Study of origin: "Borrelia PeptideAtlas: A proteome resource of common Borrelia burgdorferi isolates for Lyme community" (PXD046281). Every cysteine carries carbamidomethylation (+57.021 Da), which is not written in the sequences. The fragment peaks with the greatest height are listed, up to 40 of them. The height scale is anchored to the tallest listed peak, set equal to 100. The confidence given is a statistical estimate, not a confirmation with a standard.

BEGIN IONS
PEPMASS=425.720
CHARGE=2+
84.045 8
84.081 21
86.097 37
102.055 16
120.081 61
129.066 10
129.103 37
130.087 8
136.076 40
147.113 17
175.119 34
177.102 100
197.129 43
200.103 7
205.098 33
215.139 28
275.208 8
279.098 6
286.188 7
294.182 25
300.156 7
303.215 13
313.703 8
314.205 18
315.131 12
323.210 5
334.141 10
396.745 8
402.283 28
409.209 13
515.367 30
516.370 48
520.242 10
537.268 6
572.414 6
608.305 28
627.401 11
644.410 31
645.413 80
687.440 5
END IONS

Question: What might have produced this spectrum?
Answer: [+42.0106]-SIANEFK (0.99)

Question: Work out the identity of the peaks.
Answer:
- 147.113: y1
- 294.182: y2
- 537.268: y4
- 608.305: y5
- 129.103: y1-H2O
- 130.087: y1-NH3
- 520.242: y4-NH3
- 102.055: a1
- 215.139: a2
- 315.131: ANE internal
- 84.045: imm(E-H2O)
- 84.081: imm(K-NH3)
- 86.097: imm(L/I)
- 120.081: imm(F)

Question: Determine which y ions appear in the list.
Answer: y1, y2, y4 and y5.

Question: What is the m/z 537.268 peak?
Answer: The ion observed at m/z 537.268 is y4. It represents the last 4 residues (NEFK), charge 1+.